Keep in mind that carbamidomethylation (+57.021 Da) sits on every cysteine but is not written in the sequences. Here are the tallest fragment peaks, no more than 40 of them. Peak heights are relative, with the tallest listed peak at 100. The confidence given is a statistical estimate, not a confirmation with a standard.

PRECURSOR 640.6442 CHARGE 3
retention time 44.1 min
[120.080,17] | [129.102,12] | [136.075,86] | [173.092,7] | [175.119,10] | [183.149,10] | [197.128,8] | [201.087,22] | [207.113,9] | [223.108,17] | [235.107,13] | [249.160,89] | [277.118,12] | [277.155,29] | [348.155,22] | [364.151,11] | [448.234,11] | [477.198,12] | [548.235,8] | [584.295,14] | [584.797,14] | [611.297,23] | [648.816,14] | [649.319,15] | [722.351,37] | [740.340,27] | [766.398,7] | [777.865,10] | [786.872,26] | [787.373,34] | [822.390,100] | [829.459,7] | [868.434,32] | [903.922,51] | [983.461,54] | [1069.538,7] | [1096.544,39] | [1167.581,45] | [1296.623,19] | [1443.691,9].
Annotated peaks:
| m/z | ion |
|---|---|
| 175.119 | y(1) +R |
| 448.234 | y(4) +AAM |
| 611.297 | y(5) +Y |
| 740.340 | y(6) +E |
| 868.434 | y(7) +K |
| 983.461 | y(8) +D |
| 1096.544 | y(9) +L |
| 1167.581 | y(10) +A |
| 584.295 | y(10) 2+ |
| 1296.623 | y(11) +E |
| 648.816 | y(11) 2+ |
| 1443.691 | y(12) +F |
| 722.351 | y(12) 2+ |
| 786.872 | y(13) 2+ +E |
| 822.390 | y(14) 2+ +A |
| 903.922 | y(15) 2+ +Y |
| 277.155 | b(2) +IY |
| 777.865 | y(13)-H2O 2+ |
| 249.160 | a(2) |
| 173.092 | internal AE-CO |
| 201.087 | internal AE |
| 207.113 | internal YA-CO |
| 235.107 | internal YA |
| 277.118 | internal EF |
| 348.155 | internal AEF |
| 364.151 | internal YAE |
| 477.198 | internal AEFE |
| 120.080 | Imm-F |
| 136.075 | Imm-Y |
| 584.797 | y(10) 2+ isotope |
| 649.319 | y(11) 2+ isotope |
| 787.373 | y(13) 2+ isotope |
Interpretation: IYAEFEALDKEYAAMR - 0.99
Modifications: none; Share of listed intensity explained: 92%; Bonds covered: 13 of 15; Residues the ladder does not order: A13-M15

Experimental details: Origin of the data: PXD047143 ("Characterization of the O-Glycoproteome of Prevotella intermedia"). Sample: Prevotella intermedia ATCC 25611 = DSM 20706. Experimental condition: strain: ATCC 25611. The protein sample was treated with trypsin for digestion. What were the spectra measured on? Orbitrap Fusion Lumos.